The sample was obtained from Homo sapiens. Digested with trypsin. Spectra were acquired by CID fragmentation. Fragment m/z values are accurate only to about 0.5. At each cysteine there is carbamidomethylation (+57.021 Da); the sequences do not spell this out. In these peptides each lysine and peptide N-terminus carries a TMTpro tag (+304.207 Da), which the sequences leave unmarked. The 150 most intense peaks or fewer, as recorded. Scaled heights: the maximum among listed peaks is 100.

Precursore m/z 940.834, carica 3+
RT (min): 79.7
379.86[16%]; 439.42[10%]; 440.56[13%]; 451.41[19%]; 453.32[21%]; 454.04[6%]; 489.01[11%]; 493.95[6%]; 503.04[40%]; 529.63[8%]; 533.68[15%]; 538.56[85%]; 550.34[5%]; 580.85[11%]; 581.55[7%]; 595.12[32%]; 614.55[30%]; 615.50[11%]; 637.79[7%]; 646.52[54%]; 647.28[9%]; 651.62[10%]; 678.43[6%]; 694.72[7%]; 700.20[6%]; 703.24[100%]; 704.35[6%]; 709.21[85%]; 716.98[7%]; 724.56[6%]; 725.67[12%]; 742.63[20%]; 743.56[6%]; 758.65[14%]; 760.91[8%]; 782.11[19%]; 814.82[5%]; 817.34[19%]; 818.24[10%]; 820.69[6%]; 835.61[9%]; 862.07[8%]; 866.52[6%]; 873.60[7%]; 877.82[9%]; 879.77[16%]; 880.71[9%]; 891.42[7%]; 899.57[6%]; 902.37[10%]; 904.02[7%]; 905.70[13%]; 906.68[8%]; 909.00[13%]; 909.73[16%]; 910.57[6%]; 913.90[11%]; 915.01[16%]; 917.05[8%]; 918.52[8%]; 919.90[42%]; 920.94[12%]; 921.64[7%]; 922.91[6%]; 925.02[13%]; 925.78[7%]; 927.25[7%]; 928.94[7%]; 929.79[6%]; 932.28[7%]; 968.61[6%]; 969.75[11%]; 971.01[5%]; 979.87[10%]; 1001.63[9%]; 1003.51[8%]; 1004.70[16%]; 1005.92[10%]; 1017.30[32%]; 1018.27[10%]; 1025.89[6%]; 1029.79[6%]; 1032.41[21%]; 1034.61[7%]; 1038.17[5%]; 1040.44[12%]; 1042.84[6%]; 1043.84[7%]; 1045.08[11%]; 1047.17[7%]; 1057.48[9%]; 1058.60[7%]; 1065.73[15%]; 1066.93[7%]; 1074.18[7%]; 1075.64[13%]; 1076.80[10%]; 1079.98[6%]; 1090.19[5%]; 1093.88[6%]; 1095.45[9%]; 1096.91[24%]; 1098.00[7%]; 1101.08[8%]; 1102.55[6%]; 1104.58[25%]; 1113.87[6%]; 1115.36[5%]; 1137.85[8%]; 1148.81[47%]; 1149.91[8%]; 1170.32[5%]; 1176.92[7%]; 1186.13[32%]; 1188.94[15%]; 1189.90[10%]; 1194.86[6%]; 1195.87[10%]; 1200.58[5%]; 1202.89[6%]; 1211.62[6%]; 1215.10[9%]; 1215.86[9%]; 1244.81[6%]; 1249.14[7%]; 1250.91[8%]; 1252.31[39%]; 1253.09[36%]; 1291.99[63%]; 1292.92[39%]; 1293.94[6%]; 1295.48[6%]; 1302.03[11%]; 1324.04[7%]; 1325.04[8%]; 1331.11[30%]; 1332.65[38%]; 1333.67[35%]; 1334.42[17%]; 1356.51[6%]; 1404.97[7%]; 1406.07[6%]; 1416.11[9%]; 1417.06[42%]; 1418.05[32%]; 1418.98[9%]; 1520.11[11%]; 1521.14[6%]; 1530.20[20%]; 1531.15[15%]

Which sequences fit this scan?
SHNDFVAILDLPEGEHQYK - 0.99

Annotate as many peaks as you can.
b4^2 379.86; y4^2 440.56; y1 451.41; b6^2 503.04; b2 529.63; y6^2 533.68; b7^2 538.56; b8^2 595.12; y2 614.55; y2 isotope 615.50; y8^2 646.52; b9^2 651.62; y9^2 703.24; b10^2 709.21; y3-NH3 725.67; y3 742.63; y3 isotope 743.56; b4 758.65; y11^2 817.34; y4 879.77; y4 isotope 880.71; b5 905.70; b5 isotope 906.68; b6 1004.70; y15^2 1032.41; b16^2 1040.44; y6 1065.73; y6 isotope 1066.93; b7 1075.64; b7 isotope 1076.80; b17-H2O^2 1095.45; b8 1188.94; b8 isotope 1189.90; y7 1194.86; y8 1291.99; y8 isotope 1292.92; b9 1302.03; y9 1404.97; y9 isotope 1406.07; b10 1417.06; b10 isotope 1418.05; y10 1520.11; y10 isotope 1521.14; b11 1530.20; b11 isotope 1531.15

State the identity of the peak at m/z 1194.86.
m/z 1194.86 is due to y7, that is, the last 7 residues (EGEHQYK), charge 1+.

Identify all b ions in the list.
b2, b4, b5, b6, b7, b8, b9, b10, b11 and b16.

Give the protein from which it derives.
5'-AMP-activated protein kinase subunit beta-2 (PRKAB2, O43741), residues 108 to 126.